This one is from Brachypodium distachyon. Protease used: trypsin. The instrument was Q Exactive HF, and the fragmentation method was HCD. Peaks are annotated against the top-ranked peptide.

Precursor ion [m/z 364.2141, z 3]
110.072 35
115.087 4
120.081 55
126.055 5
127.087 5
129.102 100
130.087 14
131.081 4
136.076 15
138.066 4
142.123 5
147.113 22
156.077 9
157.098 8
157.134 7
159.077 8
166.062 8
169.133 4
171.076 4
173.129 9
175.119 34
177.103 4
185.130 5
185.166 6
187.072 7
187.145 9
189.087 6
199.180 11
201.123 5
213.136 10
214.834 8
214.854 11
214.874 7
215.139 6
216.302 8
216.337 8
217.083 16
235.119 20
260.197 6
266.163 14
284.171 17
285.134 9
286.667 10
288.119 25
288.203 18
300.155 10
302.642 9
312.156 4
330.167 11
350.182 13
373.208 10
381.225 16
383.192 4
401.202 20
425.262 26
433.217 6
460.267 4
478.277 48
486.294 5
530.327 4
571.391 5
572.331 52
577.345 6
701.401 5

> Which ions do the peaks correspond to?
  110.072 imm. H
  129.102 y1-H2O
  130.087 y1-NH3
  147.113 y1
  187.145 a2
  215.139 b2
  266.163 y2-H2O
  284.171 y2
  288.119 int. TDA
  300.155 int. DAL
  312.156 b3-H2O
  330.167 b3
  373.208 a4
  381.225 y3
  383.192 b4-H2O
  401.202 b4
  460.267 y4-H2O
  478.277 y4
  577.345 y5

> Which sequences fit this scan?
{"LTDALVPPHK": "99%"}

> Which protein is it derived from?
Gamma interferon inducible lysosomal thiol reductase (BRADI_1g65254v3, A0A0Q3HHS3), residues 163 to 172 (other genes whose proteins hold it: 1).

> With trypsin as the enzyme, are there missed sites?
There are none.

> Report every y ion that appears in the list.
y1, y2, y3, y4 and y5.

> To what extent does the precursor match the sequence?
The calculated m/z equals 364.2134; accordingly, the error equals +2.0 ppm.